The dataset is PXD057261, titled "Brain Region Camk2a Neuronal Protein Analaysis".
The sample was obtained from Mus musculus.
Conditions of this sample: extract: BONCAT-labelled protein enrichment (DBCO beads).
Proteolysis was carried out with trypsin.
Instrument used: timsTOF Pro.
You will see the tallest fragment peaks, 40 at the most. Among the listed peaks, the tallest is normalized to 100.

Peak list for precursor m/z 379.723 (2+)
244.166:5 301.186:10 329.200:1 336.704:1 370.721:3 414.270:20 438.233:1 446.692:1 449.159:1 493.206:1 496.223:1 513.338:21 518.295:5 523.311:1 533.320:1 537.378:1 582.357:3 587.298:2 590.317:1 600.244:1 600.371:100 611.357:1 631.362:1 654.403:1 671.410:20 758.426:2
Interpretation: SASVLGPK (prob. 99%)
Mods: none; Elemental formula: C33H59N9O11; Cleavages seen: 6 of 7; Protein match: Voltage-dependent P/Q-type calcium channel subunit alpha-1A (Cacna1a, P97445); Position in protein: 2076-2083; Organism: Mus musculus; Measured neutral mass: 757.431 Da; Order not fixed by the main ion series: P7-K8
Assignments:
244.166  y2
301.186  y3
370.721  p-H2O^2+
414.270  y4
513.338  y5
582.357  y6-H2O
600.371  y6
671.410  y7